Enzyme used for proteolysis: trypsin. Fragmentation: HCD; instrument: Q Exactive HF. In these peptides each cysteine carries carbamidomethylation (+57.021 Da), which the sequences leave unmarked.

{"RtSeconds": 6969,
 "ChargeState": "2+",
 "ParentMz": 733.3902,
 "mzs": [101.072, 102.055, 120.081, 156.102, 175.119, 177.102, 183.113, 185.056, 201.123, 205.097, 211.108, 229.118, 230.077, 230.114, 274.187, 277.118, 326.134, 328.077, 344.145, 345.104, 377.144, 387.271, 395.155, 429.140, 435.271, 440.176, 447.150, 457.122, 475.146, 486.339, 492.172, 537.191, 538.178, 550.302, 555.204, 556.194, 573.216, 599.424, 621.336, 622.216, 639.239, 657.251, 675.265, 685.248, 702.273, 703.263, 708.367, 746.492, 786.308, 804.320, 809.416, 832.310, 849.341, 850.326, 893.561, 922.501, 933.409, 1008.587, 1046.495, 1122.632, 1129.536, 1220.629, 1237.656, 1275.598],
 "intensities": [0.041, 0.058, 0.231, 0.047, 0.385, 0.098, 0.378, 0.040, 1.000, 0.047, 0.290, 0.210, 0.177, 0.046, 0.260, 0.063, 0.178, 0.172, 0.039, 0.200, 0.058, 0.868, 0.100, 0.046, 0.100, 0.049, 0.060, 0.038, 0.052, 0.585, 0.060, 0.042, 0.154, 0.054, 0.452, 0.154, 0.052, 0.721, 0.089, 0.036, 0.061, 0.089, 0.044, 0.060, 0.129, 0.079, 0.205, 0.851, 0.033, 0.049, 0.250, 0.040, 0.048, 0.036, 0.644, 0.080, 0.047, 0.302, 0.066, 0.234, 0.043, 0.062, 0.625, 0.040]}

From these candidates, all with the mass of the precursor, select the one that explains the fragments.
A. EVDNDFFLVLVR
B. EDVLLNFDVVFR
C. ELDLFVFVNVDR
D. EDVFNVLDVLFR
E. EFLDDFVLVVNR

A, which is EVDNDFFLVLVR. Per candidate, the matched b and y ions number 13 for A, 3 for B, 1 for C, 4 for D and 2 for E.

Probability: 0.99
What each peak is:
102.055,a1
120.081,F immonium
175.119,y1
201.123,a2
211.108,b2-H2O
229.118,b2
230.077,int DN
274.187,y2
326.134,b3-H2O
344.145,b3
345.104,int DND
377.144,int NDF
387.271,y3
440.176,b4-H2O
486.339,y4
492.172,int DNDF
555.204,b5-H2O
556.194,b5-NH3
573.216,b5
599.424,y5
702.273,b6-H2O
703.263,b6-NH3
746.492,y6
849.341,b7-H2O
850.326,b7-NH3
893.561,y7
1008.587,y8
1122.632,y9
1220.629,y10-NH3
1237.656,y10
Looks chimeric with: GFFEVTHDITQLTSADFLR, 3+, precursor 733.04. Ions: b2 205.097, y3 435.271, y4 550.302, y5 621.336, y6 708.367, y7 809.416, y8 922.501, b8 933.409, b9 1046.495, b11 1275.598